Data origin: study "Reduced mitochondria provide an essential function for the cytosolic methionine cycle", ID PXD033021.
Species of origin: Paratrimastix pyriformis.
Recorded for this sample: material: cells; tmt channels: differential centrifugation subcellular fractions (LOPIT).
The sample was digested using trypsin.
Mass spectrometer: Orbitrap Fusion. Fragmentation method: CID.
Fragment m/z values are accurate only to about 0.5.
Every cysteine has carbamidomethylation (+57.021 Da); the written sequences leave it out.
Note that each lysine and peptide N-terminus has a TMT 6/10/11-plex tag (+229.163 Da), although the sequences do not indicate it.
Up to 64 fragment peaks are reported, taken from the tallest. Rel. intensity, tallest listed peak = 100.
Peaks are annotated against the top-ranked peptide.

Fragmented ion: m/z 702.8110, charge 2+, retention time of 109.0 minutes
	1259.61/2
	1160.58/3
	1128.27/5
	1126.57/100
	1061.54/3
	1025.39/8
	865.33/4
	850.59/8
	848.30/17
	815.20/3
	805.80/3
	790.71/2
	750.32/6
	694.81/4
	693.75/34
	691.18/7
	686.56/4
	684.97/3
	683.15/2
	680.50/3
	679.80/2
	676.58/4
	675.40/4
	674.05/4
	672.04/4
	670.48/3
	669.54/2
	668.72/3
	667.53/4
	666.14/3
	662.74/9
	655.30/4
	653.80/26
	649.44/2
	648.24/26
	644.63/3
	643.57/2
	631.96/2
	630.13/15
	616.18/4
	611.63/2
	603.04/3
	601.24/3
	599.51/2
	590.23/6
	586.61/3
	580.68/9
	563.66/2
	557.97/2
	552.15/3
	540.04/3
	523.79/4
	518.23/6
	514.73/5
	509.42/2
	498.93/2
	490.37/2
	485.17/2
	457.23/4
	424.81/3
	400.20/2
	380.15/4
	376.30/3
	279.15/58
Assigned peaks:
mz,ion
279.15,y2 +PY
380.15,y3 +T
655.30,y5 +DC
815.20,y6 +C
590.23,b3 +FNV
750.32,b4 +C
865.33,b5 +D
1025.39,b6 +C
1126.57,b7 +T
848.30,b5-NH3
693.75,precursor-H2O^2
Top hit: FNVCDCTPY 98%
PTMs: only the fixed ones
Bond coverage: 5 of 8
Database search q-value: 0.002
From protein: DNA-directed RNA polymerase subunit (PAPYR_1199, A0ABQ8UWU1)
Residues: 477-485
Taxon: Paratrimastix pyriformis
Measured neutral mass: 1403.607 Da
Stretches of unproven order: F1-V3, P8-Y9